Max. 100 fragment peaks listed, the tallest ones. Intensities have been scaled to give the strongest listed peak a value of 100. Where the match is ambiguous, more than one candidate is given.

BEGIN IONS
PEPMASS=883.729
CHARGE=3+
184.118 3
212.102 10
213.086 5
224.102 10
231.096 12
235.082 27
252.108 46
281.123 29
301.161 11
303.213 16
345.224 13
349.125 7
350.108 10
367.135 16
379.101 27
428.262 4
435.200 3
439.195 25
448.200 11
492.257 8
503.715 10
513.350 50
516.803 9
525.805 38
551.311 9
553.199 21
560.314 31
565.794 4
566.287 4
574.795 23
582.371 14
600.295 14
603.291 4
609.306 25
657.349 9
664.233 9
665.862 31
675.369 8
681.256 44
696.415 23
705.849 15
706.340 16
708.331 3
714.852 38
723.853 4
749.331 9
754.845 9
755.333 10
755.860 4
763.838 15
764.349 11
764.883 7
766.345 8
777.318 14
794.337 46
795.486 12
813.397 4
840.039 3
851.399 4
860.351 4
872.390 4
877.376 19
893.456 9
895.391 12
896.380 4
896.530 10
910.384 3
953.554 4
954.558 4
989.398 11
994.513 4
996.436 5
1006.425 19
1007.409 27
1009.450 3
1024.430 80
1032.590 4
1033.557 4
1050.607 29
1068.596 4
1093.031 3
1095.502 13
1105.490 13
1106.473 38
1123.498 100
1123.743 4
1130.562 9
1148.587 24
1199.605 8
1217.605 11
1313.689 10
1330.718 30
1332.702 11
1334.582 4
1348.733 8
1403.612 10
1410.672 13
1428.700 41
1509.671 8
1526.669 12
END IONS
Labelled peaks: {"212.102": "internal PN", "213.086": "internal TE-18", "231.096": "internal TE", "235.082": "b2-17", "252.108": "b2", "303.213": "y2", "349.125": "b3-18", "350.108": "b3-17", "367.135": "b3", "379.101": "internal PNS[Phospho]", "439.195": "b8-18^2", "448.200": "b8^2", "503.715": "b9-18^2", "513.350": "y4", "525.805": "y10-98^2", "553.199": "b5", "565.794": "y10-18^2", "566.287": "y10-17^2", "574.795": "y10^2", "582.371": "y5-98", "609.306": "y11-98^2", "664.233": "b6-17", "681.256": "b6", "696.415": "y6-98", "714.852": "y13-98^2", "754.845": "y13-18^2", "755.333": "y13-17^2", "763.838": "y13^2", "764.349": "y13^2 isotope", "766.345": "a7", "777.318": "b7-17", "794.337": "b7", "795.486": "y7-98", "877.376": "b8-18", "893.456": "y7", "895.391": "b8", "896.380": "b8 isotope", "896.530": "y8-98", "953.554": "y9-98", "954.558": "y9-98 isotope", "994.513": "y8", "996.436": "a9", "1006.425": "b9-18", "1007.409": "b9-17", "1024.430": "b9", "1050.607": "y10-98", "1093.031": "y20-98^2", "1095.502": "a10", "1105.490": "b10-18", "1106.473": "b10-17", "1123.498": "b10", "1130.562": "y10-18", "1148.587": "y10", "1217.605": "y11-98", "1334.582": "b12", "1403.612": "b13-98", "1428.700": "y13-98", "1509.671": "y13-17", "1526.669": "y13"}
Leading candidate: NHN[Deamidated]GEQITEVPNS[Phospho]PGTVNS[Phospho]PIRK, probability 98%
Mods: deamidation on N3, phosphorylation on S13 and phosphorylation on S19
Calculated mass: 2648.1633 Da
Intensity explained: 75%
Bonds covered: 14 of 22
Measured neutral mass: 2648.165 Da

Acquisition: Species of origin: Xenopus tropicalis. Sample details: material: whole embryo lysate, soluble fraction; genotype: mink1 crispant; treatment: Cas9 with mink1 sgRNA injection; time: stage 10. MS instrument: LTQ Orbitrap Elite.